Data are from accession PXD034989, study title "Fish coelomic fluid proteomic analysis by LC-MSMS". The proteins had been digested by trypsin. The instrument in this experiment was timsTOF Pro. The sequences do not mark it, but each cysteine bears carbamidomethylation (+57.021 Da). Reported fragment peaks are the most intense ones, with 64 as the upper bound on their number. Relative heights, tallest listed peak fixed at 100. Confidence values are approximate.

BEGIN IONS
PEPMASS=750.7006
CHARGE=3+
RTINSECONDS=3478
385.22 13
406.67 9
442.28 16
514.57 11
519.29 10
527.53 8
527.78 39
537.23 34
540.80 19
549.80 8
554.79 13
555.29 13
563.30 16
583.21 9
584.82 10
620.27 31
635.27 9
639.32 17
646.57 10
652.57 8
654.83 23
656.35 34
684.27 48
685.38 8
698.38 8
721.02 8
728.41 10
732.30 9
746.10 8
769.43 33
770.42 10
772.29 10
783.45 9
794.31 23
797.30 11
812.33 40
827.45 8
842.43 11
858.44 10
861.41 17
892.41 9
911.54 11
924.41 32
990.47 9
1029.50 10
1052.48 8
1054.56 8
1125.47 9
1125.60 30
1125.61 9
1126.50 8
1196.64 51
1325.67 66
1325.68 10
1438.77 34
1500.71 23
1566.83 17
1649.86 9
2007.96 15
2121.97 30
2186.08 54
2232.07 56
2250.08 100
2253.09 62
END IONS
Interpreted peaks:
* 537.23 = y5
* 684.27 = y6
* 812.33 = y7
* 406.67 = y7++
* 1125.47 = y10
* 2007.96 = y18
* 2121.97 = y19
* 519.29 = b4
* 656.35 = b5
* 769.43 = b6
* 385.22 = b6++
* 1054.56 = b9
* 527.78 = b9++
* 1125.61 = b10
* 563.30 = b10++
* 1196.64 = b11
* 1325.68 = b12
* 1438.77 = b13
* 1566.83 = b14
* 1052.48 = b19++
* 620.27 = y6-CH4SO
* 794.31 = y7-H2O
* 861.41 = y8-CH4SO
* 639.32 = b5-NH3
* 554.79 = b10-NH3++
* 654.83 = b12-NH3++
* 1649.86 = b15-CH4SO
* 2250.08 = precursor
* 555.29 = b10-NH3++ isotope
Likeliest peptide: KNYLHIGIDAAELQM(ox)GDSMK
Conf.: 95%
Not ruled out: KNYLHIGIDAAELQMGDSM(ox)K (prob. 5%)
PTMs: oxidation on M15 | Monoisotopic mass: 2249.0820 Da | Intensity explained: 54% | Order not shown by the fragments: Y3-L4, G7-D9, G16-M19